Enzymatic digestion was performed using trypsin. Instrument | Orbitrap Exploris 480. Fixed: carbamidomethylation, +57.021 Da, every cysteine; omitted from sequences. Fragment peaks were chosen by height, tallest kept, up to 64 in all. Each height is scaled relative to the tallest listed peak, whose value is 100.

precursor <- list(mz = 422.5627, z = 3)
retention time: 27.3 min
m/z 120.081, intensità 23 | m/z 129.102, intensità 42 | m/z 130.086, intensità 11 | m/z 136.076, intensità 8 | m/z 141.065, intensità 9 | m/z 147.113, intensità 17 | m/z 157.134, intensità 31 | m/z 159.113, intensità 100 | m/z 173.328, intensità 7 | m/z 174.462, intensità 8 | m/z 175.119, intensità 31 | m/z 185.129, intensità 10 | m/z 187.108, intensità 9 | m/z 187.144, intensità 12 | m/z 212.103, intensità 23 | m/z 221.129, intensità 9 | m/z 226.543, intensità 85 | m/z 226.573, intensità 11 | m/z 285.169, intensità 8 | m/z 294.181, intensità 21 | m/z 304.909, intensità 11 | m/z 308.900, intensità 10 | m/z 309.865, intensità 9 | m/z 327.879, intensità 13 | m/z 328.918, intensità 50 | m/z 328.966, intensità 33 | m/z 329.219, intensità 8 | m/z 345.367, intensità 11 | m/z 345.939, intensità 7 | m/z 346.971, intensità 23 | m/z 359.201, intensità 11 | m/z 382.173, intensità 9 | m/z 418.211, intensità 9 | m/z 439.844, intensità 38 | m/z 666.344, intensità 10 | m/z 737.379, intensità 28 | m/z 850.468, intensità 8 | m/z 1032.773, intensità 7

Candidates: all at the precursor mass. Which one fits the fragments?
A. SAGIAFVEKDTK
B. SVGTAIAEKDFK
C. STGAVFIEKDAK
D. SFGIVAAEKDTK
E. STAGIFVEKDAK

B

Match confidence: very high, 99%
Fragment annotation:
mz,ion
147.113,y1
294.181,y2
666.344,y5
737.379,y6
850.468,y7
187.108,b2
129.102,y1-H2O
130.086,y1-NH3
159.113,a2
120.081,F immonium